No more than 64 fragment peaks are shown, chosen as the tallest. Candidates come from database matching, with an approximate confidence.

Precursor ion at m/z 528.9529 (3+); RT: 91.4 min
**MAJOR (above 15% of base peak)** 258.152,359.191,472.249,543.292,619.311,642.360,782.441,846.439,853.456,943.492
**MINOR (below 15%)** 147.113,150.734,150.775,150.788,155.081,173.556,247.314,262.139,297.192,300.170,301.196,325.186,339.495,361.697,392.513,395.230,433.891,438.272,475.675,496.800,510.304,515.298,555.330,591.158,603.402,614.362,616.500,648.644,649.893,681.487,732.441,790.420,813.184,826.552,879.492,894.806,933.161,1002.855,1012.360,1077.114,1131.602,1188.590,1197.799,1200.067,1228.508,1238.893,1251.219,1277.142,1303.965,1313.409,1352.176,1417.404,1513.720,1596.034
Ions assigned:
m/z 147.113: y1
m/z 262.139: y2
m/z 359.191: y3
m/z 619.311: y5
m/z 846.439: y8
m/z 943.492: y9
m/z 472.249: y9++
m/z 543.292: b4
m/z 642.360: b5
m/z 853.456: b8
m/z 782.441: y8-CH4SO
m/z 879.492: y9-CH4SO
m/z 361.697: b6-NH3++
m/z 515.298: a4
m/z 614.362: a5
m/z 155.081: int PG
m/z 300.170: int WL
m/z 325.186: int PGGI
m/z 438.272: int PGGII
Rank 1: DKWLVPGGIIM(ox)PDK (confidence 0.99)
Calculated mass: 1583.8382 Da; Precursor error: -0.8 ppm; Backbone bonds with an ion: 8 of 13; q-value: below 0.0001; From protein: Protein arginine N-methyltransferase 1 (PRMT1, A8IEF3); Residues: 156-169; Neutral mass: 1583.837 Da

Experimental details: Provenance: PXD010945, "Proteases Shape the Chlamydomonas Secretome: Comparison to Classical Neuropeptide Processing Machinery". Source organism: Chlamydomonas reinhardtii. Sample conditions: material: soluble secretome of mating gametes; extract: SDS-PAGE gel slice, tryptic digest. The protein sample was treated with trypsin for digestion. Tandem mass spectra were obtained on Orbitrap Fusion.